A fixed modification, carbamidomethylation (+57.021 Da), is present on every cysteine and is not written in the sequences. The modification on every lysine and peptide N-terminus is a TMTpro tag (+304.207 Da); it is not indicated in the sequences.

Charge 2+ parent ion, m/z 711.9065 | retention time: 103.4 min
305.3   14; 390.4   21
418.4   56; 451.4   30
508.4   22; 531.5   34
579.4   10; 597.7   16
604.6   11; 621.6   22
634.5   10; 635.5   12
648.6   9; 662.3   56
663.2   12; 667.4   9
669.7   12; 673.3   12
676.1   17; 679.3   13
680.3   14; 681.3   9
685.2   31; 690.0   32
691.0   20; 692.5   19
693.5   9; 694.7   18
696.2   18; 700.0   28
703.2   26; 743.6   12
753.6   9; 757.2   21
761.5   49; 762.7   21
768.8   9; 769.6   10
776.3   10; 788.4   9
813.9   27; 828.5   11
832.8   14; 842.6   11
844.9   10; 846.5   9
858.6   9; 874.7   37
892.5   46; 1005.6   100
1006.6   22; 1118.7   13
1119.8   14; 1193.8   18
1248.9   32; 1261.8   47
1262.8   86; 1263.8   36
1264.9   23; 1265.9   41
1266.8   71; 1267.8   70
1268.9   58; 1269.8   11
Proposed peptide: LITEIENMR
Match confidence: 40%
Other candidates: LITELMNER (prob. 20%)
Fragment annotation for the first candidate:
390.4 → a_1
418.4 → b_1
531.5 → b_2
604.6 → a_3
662.3 → y_5
663.2 → y_5 M+1
703.2 → precursor-H2O^2+
743.6 → b_4-H2O
761.5 → b_4
762.7 → b_4 M+1
874.7 → b_5
892.5 → y_7
1005.6 → y_8
1006.6 → y_8 M+1
1248.9 → b_8

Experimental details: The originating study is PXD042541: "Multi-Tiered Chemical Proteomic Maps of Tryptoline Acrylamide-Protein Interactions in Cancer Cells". The sample was taken from Homo sapiens. Experimental condition: strain: Ramos; material: cells. Digestion: trypsin. Fragmentation type: CID. Fragments were measured at unit resolution, so match them within 0.5 m/z.